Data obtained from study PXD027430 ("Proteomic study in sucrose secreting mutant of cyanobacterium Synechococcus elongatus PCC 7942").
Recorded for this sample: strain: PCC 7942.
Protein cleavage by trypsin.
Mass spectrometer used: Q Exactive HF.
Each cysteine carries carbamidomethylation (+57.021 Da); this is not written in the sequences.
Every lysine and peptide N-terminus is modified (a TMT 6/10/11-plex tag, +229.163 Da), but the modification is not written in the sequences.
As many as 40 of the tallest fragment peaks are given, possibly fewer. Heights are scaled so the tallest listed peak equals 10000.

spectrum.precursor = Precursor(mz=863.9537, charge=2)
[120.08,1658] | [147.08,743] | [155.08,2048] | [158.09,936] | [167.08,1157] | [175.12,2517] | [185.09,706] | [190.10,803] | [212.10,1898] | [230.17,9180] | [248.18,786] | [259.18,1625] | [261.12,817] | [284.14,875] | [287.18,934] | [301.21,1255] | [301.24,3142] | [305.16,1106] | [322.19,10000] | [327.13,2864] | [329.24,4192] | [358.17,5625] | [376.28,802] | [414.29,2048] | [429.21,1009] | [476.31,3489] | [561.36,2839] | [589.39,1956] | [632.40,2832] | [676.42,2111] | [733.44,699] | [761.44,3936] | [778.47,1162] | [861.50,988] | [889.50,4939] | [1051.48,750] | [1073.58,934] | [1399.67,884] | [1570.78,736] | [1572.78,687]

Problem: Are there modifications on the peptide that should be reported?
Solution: No, none to report.

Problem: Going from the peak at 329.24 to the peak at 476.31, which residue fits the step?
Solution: The step is 147.07; phenylalanine (F) has residue mass 147.07 and matches it.

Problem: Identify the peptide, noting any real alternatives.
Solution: VFLSPWTETDFR
Confidence in the match: high

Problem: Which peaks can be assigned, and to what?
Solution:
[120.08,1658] [Imm-F] | [147.08,743] [n/a] | [155.08,2048] [n/a] | [158.09,936] [y1-NH3] | [167.08,1157] [n/a] | [175.12,2517] [y1] | [185.09,706] [n/a] | [190.10,803] [n/a] | [212.10,1898] [n/a] | [230.17,9180] [tag ion] | [248.18,786] [n/a] | [259.18,1625] [n/a] | [261.12,817] [n/a] | [284.14,875] [n/a] | [287.18,934] [n/a] | [301.21,1255] [n/a] | [301.24,3142] [a1] | [305.16,1106] [y2-NH3] | [322.19,10000] [y2] | [327.13,2864] [n/a] | [329.24,4192] [b1] | [358.17,5625] [n/a] | [376.28,802] [n/a] | [414.29,2048] [n/a] | [429.21,1009] [n/a] | [476.31,3489] [b2] | [561.36,2839] [n/a] | [589.39,1956] [b3] | [632.40,2832] [n/a] | [676.42,2111] [b4] | [733.44,699] [n/a] | [761.44,3936] [n/a] | [778.47,1162] [n/a] | [861.50,988] [n/a] | [889.50,4939] [n/a] | [1051.48,750] [y8] | [1073.58,934] [n/a] | [1399.67,884] [n/a] | [1570.78,736] [n/a] | [1572.78,687] [n/a]

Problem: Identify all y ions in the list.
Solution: y1, y2 and y8.

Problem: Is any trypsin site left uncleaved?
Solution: No missed sites.

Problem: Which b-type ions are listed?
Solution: b1, b2, b3 and b4.

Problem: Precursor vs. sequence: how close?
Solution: The deviation from the calculated m/z of 863.9537 is 0.0 ppm.